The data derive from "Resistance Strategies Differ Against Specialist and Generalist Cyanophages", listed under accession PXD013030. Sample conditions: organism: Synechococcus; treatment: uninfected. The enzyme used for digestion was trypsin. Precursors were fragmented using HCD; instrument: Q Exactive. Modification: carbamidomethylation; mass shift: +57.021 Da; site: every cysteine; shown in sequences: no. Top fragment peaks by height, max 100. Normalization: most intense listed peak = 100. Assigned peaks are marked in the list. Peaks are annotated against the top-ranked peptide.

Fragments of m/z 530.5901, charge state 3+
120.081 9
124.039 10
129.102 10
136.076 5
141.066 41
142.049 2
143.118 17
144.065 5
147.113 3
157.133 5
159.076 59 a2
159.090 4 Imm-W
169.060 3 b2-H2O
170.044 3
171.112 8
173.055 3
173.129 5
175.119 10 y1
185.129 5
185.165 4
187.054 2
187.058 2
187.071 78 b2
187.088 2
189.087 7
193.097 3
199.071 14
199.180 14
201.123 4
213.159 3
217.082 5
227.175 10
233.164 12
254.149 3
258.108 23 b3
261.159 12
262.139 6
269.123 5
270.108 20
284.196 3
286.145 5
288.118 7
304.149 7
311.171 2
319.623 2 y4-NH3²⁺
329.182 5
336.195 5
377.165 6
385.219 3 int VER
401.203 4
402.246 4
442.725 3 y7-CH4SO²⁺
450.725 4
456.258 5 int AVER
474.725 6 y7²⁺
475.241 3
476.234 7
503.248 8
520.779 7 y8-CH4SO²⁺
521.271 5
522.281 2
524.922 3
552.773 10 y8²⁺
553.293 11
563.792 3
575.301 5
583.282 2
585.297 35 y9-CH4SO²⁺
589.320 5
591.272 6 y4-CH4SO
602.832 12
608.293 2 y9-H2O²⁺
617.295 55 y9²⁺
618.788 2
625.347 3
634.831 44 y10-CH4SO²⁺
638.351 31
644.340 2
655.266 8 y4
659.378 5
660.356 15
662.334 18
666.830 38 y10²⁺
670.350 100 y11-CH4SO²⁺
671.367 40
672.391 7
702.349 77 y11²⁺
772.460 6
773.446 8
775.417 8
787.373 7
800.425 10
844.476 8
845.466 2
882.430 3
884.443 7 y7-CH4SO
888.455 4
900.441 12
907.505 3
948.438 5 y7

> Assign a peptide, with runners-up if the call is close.
GEAVERPPVWM[+15.9949]M[+15.9949]R
Match confidence: near certain

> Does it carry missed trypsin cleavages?
Missed sites: 0.

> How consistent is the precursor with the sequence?
m/z calculated: 530.5903. Resulting error: -0.3 ppm.